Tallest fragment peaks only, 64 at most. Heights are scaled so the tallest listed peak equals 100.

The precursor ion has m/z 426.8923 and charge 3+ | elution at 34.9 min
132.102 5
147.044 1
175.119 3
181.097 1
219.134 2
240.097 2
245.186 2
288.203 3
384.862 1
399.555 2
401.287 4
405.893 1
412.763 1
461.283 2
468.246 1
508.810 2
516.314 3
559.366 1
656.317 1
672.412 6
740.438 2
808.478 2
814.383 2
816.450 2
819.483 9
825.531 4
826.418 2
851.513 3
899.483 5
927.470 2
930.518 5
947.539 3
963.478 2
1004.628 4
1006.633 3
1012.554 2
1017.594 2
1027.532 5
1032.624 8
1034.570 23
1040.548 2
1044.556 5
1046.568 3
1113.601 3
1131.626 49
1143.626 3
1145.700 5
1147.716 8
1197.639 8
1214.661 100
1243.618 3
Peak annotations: 175.119 y1 | 288.203 y2 | 401.287 y3 | 516.314 y4 | 672.412 y5 | 819.483 y6 | 947.539 y7 | 1034.570 y8 | 1131.626 y9 | 930.518 y7-17 | 181.097 b2-64 | 814.383 b7-64 | 927.470 b8-64 | 1040.548 b9-64
First choice: M(ox)PSQFRDILR
ID confidence: 0.99
Also possible: none
PTMs: oxidation on M1; Calculated mass: 1277.6550 Da; Precursor mass error: +0.0 ppm; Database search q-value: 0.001; Source protein: Histone acetyltransferase p300 (EP300, Q09472); Position in protein: 2175-2184; Observed mass: 1277.655 Da; Residues the ladder does not order: none

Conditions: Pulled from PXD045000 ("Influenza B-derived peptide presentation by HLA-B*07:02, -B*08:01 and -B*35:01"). Derived from Homo sapiens. Experimental condition: strain: C1R.B*07:02; material: B-lymphoblastoid cells; genotype: transfected with HLA-B*07:02; treatment: uninfected; extract: HLA class I peptides immunopurified with W6/32 antibody; fraction: pool 1. The samples were not digested with a protease. Tandem mass spectra were obtained on Q Exactive.